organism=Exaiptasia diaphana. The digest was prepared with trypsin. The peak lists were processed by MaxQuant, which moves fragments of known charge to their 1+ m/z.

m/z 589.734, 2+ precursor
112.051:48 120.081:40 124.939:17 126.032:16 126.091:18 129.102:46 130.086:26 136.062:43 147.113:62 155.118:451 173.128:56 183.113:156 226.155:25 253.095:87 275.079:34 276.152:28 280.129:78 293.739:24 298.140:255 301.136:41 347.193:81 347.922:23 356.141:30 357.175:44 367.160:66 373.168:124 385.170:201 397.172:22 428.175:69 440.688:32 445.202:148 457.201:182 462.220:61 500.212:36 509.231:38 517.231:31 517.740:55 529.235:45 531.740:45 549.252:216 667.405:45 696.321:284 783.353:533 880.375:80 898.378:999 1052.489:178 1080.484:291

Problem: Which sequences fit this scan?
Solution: S[+79.9663]IDSFSDAEK
Confidence in the match: 0.99
Close rivals: -

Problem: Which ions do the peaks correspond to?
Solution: 120.08 F immonium; 129.10 y1-H2O; 130.09 y1-NH3; 147.11 y1; 183.11 b2-H3PO4; 253.10 a2; 276.15 y2; 298.14 b3-H3PO4; 347.19 y3; 385.17 b4-H3PO4; 440.69 y8-H2O^2; 462.22 y4; 549.25 y5; 696.32 y6; 783.35 y7; 880.38 y8-H2O; 898.38 y8

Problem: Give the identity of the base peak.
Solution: Ion y8 is the peak at m/z 898.378: the last 8 residues (DSFSDAEK), charge 1+.

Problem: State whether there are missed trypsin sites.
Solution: None present.